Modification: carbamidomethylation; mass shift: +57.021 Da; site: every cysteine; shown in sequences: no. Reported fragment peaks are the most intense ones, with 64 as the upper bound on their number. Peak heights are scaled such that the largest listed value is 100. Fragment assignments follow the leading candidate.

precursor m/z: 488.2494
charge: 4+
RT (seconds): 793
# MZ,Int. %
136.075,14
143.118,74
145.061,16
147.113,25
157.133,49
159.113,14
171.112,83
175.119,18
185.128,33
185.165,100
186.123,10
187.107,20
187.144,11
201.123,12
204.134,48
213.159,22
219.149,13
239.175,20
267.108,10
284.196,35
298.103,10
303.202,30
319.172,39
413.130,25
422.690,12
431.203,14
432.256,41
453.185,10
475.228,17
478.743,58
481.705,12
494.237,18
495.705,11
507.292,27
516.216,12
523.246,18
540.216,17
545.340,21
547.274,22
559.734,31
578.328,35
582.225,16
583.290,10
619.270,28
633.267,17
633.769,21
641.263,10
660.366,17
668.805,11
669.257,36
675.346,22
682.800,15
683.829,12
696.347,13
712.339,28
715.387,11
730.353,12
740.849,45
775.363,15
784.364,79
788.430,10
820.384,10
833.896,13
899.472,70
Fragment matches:
* 143.118 = a2
* 145.061 = int(SG)
* 147.113 = y1
* 157.133 = int(AL-CO)
* 171.112 = b2
* 185.128 = int(AL)
* 185.165 = int(LV-CO)
* 186.123 = y2-H2O
* 187.107 = y2-NH3
* 204.134 = y2
* 213.159 = int(LV)
* 267.108 = int(HE)
* 284.196 = b3
* 303.202 = y3
* 475.228 = y15^3+
* 494.237 = y16^3+
* 507.292 = y5
* 523.246 = y17^3+
* 578.328 = y6
* 583.290 = y11^2+
* 683.829 = y14^2+
* 712.339 = y15^2+
* 715.387 = y7
* 740.849 = y16^2+
* 775.363 = y17-H2O^2+
* 784.364 = y17^2+
* 833.896 = y18^2+
* 899.472 = y9
Candidate sequences:
#1 VALVSGGGSGHEPSHAGFVGK 0.99
PTMs: none; Backbone bonds with an ion: 14 of 20; Observed mass: 1948.968 Da

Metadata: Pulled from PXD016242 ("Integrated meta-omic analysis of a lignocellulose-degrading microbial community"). The sample: organism: SEM1b microbial consortium (Ruminiclostridium thermocellum, Coprothermobacter proteolyticus, Methanothermobacter thermautotrophicus and others); material: cells from culture; medium: spruce cellulose medium; time: 13 h. The digestion used trypsin. Peptides were fragmented with HCD and the spectra were recorded on Q Exactive.